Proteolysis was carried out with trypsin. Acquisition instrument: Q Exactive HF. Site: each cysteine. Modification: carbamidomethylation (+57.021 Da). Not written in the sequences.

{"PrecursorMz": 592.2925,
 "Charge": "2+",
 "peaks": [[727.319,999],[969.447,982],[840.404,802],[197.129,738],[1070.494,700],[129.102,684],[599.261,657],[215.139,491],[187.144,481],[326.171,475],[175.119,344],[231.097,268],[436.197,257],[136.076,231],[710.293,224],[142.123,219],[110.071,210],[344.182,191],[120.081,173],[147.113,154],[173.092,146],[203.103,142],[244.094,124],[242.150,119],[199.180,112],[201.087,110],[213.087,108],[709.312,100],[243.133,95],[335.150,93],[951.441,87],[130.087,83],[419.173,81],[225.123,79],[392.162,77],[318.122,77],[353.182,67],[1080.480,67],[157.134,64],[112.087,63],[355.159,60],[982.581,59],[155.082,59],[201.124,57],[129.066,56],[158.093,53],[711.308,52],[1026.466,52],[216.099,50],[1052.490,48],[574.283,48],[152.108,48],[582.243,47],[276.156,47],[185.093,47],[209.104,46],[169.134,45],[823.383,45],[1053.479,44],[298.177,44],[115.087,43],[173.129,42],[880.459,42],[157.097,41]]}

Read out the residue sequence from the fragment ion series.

The 2+ precursor at m/z 592.2925 corresponds to a neutral mass of 1182.570 Da.

Reading from the C-terminal end, the y series starts at water plus a proton (19.018):
y1 175.119: +156.101 = R
y2 335.150: +160.031 = C(+57.02)
y3 436.197: +101.047 = T
y4 599.261: +163.064 = Y
y5 727.319: +128.058 = Q
y6 840.404: +113.085 = L/I
y7 969.447: +129.043 = E
y8 1070.494: +101.047 = T
The gap from the last y ion to the whole peptide (MH+) is 113.08, which corresponds to L/I

The b ions, taken from the N-terminus, build up from a proton (1.007):
b2 215.139: +214.132 = a gap (could be L/I + T, in either order)
b3 344.182: +129.043 = E

Answer: the peptide is ITEIQYTCR, with calculated mass 1182.570 Da. Caveat: nothing in these steps tells L from I.

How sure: near certain, 99%
Identified fragments: 112.087 imm. R-NH3; 136.076 imm. Y; 158.093 y1-NH3; 175.119 y1; 187.144 a2; 197.129 b2-H2O; 203.103 int(TE-CO); 213.087 int(TE-H2O); 215.139 b2; 225.123 int(EI-H2O); 231.097 int(TE); 242.150 int(IQ); 243.133 int(EI); 318.122 y2-NH3; 326.171 b3-H2O; 335.150 y2; 344.182 b3; 355.159 y5-H2O++; 419.173 y3-NH3; 436.197 y3; 599.261 y4; 709.312 y5-H2O; 710.293 y5-NH3; 727.319 y5; 823.383 y6-NH3; 840.404 y6; 951.441 y7-H2O; 969.447 y7; 1052.490 y8-H2O; 1070.494 y8